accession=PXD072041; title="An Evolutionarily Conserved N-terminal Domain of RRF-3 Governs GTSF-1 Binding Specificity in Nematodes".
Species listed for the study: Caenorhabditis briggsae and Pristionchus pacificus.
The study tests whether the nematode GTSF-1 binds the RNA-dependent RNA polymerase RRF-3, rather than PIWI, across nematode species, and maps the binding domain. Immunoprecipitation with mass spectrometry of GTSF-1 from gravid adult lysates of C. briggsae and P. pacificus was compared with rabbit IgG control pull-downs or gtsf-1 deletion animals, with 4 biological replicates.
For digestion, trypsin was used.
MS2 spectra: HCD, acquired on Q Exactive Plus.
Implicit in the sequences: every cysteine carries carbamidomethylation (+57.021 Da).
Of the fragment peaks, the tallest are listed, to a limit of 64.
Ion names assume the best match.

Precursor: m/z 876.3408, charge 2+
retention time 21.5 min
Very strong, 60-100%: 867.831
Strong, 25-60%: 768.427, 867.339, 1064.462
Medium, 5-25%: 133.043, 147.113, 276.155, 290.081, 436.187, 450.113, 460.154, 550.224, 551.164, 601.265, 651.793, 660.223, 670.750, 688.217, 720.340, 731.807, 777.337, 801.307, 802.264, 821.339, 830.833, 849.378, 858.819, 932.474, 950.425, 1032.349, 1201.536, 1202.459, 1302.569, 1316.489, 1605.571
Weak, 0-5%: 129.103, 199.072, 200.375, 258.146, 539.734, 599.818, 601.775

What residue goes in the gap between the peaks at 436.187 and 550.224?
Measured gap 114.037 versus residue mass 114.043: a match to asparagine (N).

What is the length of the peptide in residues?
14 residues.

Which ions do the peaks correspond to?
147.113: y1, 276.155: y2, 436.187: y3, 550.224: y4, 720.340: y6, 849.378: y7, 950.425: y8, 1064.462: y9, 1201.536: y10, 601.265: y10^2, 1302.569: y11, 651.793: y11^2, 731.807: y12^2, 290.081: b2, 450.113: b3, 551.164: b4, 688.217: b5, 802.264: b6, 1032.349: b8, 1202.459: b10, 1316.489: b11, 1605.571: b13, 129.103: y1-18, 258.146: y2-18, 133.043: a1, 660.223: a5, 867.339: precursor-18^2, 867.831: precursor-17^2

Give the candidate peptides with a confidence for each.
CECTHNTEGLNCEK
Certainty: 99%
Alternatives: nothing close

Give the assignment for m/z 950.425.
Peak m/z 950.425 -> y8: the last 8 residues (TEGLNCEK), charge 1+.

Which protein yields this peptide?
Lam-1 (WBGene00098403, A0A2A6CB13, Pristionchus pacificus), residues 241 to 254.

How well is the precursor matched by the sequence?
m/z (calc) = 876.3427; error = -2.2 ppm.

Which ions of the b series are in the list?
b2, b3, b4, b5, b6, b8, b10, b11 and b13.